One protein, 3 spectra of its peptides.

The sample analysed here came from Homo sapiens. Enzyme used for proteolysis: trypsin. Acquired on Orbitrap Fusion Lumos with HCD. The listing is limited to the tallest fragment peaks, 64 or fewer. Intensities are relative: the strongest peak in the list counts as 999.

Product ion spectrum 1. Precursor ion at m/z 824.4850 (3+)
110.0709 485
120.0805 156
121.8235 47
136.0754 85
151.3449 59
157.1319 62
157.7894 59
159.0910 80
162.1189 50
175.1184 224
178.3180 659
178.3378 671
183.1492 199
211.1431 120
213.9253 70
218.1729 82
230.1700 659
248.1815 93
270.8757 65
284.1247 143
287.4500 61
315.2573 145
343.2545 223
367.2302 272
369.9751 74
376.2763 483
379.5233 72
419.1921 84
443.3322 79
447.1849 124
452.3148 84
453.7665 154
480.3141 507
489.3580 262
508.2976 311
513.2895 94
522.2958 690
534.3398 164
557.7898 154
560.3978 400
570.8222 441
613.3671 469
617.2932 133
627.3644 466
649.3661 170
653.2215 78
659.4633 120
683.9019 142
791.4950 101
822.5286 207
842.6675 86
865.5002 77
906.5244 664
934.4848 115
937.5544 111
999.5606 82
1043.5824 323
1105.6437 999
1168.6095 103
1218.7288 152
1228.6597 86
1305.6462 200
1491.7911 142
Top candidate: [TMT6plex]-HLPTLDHPIIPADYVAIK[TMT6plex] 0.99
Marked peaks:
imm(H)	110.0709
imm(Y)	136.0754
int LP-CO	183.1492
int LP	211.1431
whole tag	230.1700
int PAD	284.1247
b1+	367.2302
y1+	376.2763
int PADY	447.1849
a2+	452.3148
b6++	453.7665
b2+	480.3141
y2+	489.3580
b7-H2O++	513.2895
b7++	522.2958
y3+	560.3978
b8++	570.8222
int PADYVA	617.2932
b9++	627.3644
y4+	659.4633
b10++	683.9019
b5+	791.4950
y5+	822.5286
b6+	906.5244
y6+	937.5544
b7+	1043.5824
y8+	1105.6437
y9+	1218.7288

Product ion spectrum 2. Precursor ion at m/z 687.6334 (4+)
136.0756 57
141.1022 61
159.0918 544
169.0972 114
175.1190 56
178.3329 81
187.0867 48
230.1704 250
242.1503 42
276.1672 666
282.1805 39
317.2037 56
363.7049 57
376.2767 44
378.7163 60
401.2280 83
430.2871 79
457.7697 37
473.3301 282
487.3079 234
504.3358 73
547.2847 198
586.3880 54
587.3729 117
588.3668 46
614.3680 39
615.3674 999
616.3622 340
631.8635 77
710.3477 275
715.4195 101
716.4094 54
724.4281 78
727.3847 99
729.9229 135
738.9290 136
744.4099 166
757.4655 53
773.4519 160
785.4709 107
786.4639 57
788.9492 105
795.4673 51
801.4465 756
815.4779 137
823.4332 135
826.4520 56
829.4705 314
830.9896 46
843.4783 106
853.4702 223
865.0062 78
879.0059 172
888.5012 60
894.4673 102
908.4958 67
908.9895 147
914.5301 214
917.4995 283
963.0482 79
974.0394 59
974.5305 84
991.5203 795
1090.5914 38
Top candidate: [TMT6plex]-SLGQWLQEEK[TMT6plex]VPAIYGVDTR 0.99
Marked peaks:
imm(Y)	136.0756
int PA-CO	141.1022
imm(W)	159.0918
int PA	169.0972
y1+	175.1190
whole tag	230.1704
int LQ	242.1503
y2+	276.1672
int PAI	282.1805
b1+	317.2037
b2+	430.2871
b3+	487.3079
y5+	547.2847
a4+	587.3729
b4+	615.3674
y6+	710.3477
y11-H2O++	715.4195
y11++	724.4281
int QEEK[TMT6plex]	744.4099
a5+	773.4519
y12++	788.9492
b5+	801.4465
y7+	823.4332
b10++	829.4705
y13++	853.4702
b11++	879.0059
y8+	894.4673
y14-H2O++	908.4958
y14-NH3++	908.9895
b6+	914.5301
y14++	917.4995
b13++	963.0482
y15++	974.0394
y9+	991.5203
y10+	1090.5914

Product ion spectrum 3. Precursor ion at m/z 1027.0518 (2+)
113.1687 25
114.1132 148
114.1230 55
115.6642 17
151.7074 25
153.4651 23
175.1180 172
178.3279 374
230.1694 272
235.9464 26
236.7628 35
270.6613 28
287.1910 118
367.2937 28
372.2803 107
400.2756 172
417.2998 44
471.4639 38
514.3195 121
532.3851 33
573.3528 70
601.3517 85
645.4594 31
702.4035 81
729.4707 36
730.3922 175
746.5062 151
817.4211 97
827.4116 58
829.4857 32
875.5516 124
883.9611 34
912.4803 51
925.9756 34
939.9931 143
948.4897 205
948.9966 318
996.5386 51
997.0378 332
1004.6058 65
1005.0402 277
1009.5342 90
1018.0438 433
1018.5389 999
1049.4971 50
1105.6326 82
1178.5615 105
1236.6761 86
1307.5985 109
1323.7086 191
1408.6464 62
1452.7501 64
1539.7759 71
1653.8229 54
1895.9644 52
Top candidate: [TMT6plex]-GLNSESMTEETLK[TMT6plex]R 0.99
Marked peaks:
y1+	175.1180
whole tag	230.1694
b1+	287.1910
a2+	372.2803
b2+	400.2756
b3+	514.3195
y2+	532.3851
a4+	573.3528
b4+	601.3517
y3+	645.4594
y4-NH3+	729.4707
b5+	730.3922
y4+	746.5062
b6+	817.4211
y12++	827.4116
y5+	875.5516
y13++	883.9611
b13++	939.9931
y6+	1004.6058
precursor-H2O++	1018.0438
precursor-NH3++	1018.5389
b8+	1049.4971
y7+	1105.6326
b9+	1178.5615
y8+	1236.6761
b10+	1307.5985
y9+	1323.7086
b11+	1408.6464
y10+	1452.7501
y11+	1539.7759
y12+	1653.8229

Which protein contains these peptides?
Carbamoyl-phosphate synthase [ammonia], mitochondrial (CPS1, P31327).

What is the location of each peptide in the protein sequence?
SLGQWLQEEKVPAIYGVDTR (148-167), GLNSESMTEETLKR (893-906), HLPTLDHPIIPADYVAIK (1292-1309).

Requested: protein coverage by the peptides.
Residue count: 52 covered of 1500 total (3%).